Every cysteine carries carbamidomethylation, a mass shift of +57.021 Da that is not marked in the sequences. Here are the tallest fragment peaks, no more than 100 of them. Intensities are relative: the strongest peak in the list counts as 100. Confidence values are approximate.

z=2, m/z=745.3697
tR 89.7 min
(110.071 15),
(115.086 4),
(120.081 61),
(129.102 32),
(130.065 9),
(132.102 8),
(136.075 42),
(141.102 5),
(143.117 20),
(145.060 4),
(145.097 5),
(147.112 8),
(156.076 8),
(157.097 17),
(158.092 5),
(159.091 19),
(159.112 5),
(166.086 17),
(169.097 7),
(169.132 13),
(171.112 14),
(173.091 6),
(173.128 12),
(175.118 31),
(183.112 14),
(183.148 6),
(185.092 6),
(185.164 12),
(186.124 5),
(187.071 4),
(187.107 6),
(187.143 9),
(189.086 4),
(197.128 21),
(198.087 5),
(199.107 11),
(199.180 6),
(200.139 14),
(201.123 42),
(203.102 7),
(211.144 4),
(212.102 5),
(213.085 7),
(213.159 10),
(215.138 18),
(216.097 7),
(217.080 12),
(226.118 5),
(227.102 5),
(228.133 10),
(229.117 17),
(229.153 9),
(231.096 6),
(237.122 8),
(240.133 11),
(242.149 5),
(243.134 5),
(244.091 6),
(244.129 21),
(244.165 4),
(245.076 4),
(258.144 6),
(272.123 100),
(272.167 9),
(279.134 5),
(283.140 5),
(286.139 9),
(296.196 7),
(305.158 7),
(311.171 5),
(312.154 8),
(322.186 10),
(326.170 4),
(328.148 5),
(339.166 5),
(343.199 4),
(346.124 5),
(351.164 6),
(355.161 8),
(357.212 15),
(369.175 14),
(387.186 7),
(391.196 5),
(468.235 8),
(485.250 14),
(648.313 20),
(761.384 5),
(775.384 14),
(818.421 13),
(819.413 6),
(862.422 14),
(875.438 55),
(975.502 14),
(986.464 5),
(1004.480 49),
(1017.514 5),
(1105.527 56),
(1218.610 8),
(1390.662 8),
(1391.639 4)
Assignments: 272.123 (b3+); 120.081 (imm(F)); 1105.527 (y9+); 875.438 (y7+); 1004.480 (y8+); 136.075 (imm(Y)); 201.123 (internal-DL-CO); 129.102 (a2+); 175.118 (y1+); 244.129 (a3+); 197.128 (internal-LT-H2O); 143.117 (internal-GI-CO); 648.313 (y4+); 215.138 (internal-LT); 157.097 (b2+); 229.117 (internal-DL); 485.250 (y3+); 171.112 (internal-GI); 818.421 (y6+); 322.186 (y2+); 228.133 (internal-GGI); 286.139 (internal-GDL); 187.143 (internal-LT-CO); 1218.610 (y10+); 1390.662 (y12+); 213.085 (internal-TE-H2O); 305.158 (y2-NH3+); 387.186 (internal-GDLT); 203.102 (internal-TE-CO); 231.096 (internal-TE); 244.091 (internal-EGG); 986.464 (y8-H2O+); 158.092 (y1-NH3+); 391.196 (internal-GGIY); 187.071 (internal-EG)
Candidate peptides:
#1 VGDLTEGGIYYFR (99%)
Mods: none | Formula: C69H100N16O21 | Mass error: -0.0 ppm | Cleavages seen: 11 of 12 | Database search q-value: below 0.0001 | Source protein: Titin isoform X1 (ttn.2, A0AC58GHF7) | Residues: 22874-22886 | Species: Danio rerio | Neutral mass: 1488.725 Da

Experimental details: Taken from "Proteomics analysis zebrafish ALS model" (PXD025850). Material from Danio rerio was analysed. The sample: material: whole larvae; time: 6 days post fertilization. The protease used was trypsin. The spectra were recorded on Q Exactive.